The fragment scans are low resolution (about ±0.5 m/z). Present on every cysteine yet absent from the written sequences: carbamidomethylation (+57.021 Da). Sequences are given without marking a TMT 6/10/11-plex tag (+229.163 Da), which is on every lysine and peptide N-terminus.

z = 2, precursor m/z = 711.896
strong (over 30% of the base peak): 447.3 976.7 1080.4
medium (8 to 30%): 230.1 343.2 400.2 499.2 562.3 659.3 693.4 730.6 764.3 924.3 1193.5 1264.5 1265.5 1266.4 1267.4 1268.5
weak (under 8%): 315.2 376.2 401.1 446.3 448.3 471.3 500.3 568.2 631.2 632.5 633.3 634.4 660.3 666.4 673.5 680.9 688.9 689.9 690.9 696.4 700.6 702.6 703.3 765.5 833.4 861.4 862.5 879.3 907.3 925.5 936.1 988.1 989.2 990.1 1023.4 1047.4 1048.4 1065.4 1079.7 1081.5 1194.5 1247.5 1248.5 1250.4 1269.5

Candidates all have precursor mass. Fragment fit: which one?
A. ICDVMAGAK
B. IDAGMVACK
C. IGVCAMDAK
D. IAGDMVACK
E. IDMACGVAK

(C)

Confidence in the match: almost certain
Ion assignments: 315.2 a1; 343.2 b1; 376.2 y1; 400.2 b2; 401.1 b2 isotope; 447.3 y2; 448.3 y2 isotope; 471.3 a3; 499.2 b3; 500.3 b3 isotope; 562.3 y3; 659.3 b4; 660.3 b4 isotope; 693.4 y4; 730.6 b5; 764.3 y5; 765.5 y5 isotope; 861.4 b6; 862.5 b6 isotope; 907.3 y6-NH3; 924.3 y6; 925.5 y6 isotope; 976.7 b7; 1023.4 y7; 1047.4 b8; 1048.4 b8 isotope; 1080.4 y8; 1081.5 y8 isotope